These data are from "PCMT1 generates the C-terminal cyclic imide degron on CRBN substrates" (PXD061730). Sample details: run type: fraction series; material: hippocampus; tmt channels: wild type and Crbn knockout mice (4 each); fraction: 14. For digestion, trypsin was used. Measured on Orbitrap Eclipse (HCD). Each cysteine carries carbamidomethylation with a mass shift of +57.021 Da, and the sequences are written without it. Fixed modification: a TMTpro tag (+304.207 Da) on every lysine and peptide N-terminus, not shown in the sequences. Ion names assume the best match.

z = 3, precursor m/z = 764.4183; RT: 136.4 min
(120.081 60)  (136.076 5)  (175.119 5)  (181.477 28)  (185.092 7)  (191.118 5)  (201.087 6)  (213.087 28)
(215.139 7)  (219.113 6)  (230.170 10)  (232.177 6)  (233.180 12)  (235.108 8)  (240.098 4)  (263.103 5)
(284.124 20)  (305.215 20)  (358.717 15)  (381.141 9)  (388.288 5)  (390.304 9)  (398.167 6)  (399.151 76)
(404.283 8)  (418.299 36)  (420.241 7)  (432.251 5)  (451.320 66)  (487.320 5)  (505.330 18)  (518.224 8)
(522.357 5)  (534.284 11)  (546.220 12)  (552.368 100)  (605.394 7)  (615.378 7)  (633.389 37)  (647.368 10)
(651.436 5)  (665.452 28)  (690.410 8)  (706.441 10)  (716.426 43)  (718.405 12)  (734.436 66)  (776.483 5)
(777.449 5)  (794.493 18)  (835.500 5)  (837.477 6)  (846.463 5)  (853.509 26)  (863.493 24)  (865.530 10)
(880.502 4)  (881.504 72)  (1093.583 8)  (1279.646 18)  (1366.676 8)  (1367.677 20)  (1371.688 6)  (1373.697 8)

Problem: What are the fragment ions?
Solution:
451.320: y1
552.368: y2
665.452: y3
794.493: y4
865.530: y5
418.299: b1
505.330: b2
633.389: b3
734.436: b4
881.504: b5
1093.583: b7
1279.646: b9
776.483: y4-H2O
487.320: b2-H2O
615.378: b3-H2O
716.426: b4-H2O
863.493: b5-H2O
390.304: a1
605.394: a3
706.441: a4
853.509: a5
185.092: PN(deam)-CO internal
191.118: FA-CO internal
201.087: AE internal
213.087: PN(deam) internal
215.139: IT internal
219.113: FA internal
235.108: DF-CO internal
263.103: DF internal
284.124: PN(deam)A internal
399.151: PN(deam)AD internal
546.220: PN(deam)ADF internal
120.081: imm F
305.215: cleaved tag

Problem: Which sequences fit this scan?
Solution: {"LSQTFPN(deam)ADFAEITK": "95%"}

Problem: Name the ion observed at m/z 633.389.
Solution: It is b3 at m/z 633.389: the first 3 residues (LSQ), charge 1+.

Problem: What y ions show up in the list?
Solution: y1, y2, y3, y4 and y5.